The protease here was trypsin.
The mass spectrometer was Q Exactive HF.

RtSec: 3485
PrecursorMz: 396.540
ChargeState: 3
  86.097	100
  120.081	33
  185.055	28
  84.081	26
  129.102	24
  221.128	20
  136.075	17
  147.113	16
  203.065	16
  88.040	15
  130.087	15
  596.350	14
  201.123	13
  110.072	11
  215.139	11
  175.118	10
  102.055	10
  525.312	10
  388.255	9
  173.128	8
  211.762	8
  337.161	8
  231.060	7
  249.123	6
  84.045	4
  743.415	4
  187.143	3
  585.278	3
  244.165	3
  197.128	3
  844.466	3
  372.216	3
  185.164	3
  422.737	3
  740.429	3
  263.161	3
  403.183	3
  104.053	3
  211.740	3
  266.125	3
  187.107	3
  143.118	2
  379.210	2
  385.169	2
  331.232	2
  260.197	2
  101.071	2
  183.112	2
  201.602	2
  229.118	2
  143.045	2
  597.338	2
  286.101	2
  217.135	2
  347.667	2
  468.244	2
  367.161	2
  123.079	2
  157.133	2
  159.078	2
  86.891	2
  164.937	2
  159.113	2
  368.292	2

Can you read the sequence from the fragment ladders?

Neutral mass 1186.598 Da (precursor m/z 396.540, 3+).

Series: y; read from: C-terminus; start: water plus a proton (19.018):
y1 147.113: +128.095 = K
y2 260.197: +113.084 = L/I
y3 331.232: +71.035 = A
y4 388.255: +57.023 = G
y5 525.312: +137.057 = H
y6 596.350: +71.038 = A
y7 743.415: +147.065 = F
y8 844.466: +101.051 = T
Last y -> MH+ (whole peptide): 343.14 = an unassigned stretch

Result: [343.14 Da]TFAHGALK, incomplete where a mass is shown. L stands for leucine or isoleucine, which have the same mass.

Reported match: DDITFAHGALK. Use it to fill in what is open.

Gap 343.14 -> DDI (343.138)
The peptide's calculated mass is 1186.598 Da.

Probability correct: 0.99
Peak labels: 84.081 is immonium K-NH3 | 86.097 is immonium L/I | 88.040 is a(1) | 110.072 is immonium H | 120.081 is immonium F | 129.102 is y(1)-H2O | 130.087 is y(1)-NH3 | 147.113 is y(1) | 187.143 is IT-CO internal | 197.128 is IT-H2O internal | 201.123 is DI-CO internal | 203.065 is a(2) | 215.139 is IT internal | 221.128 is TF-CO internal | 229.118 is DI internal | 231.060 is b(2) | 249.123 is TF internal | 260.197 is y(2) | 263.161 is y(5) 2+ | 266.125 is AHG internal | 331.232 is y(3) | 337.161 is AHGA internal | 372.216 is y(7) 2+ | 379.210 is HGAL internal | 388.255 is y(4) | 422.737 is y(8) 2+ | 525.312 is y(5) | 596.350 is y(6) | 743.415 is y(7) | 844.466 is y(8)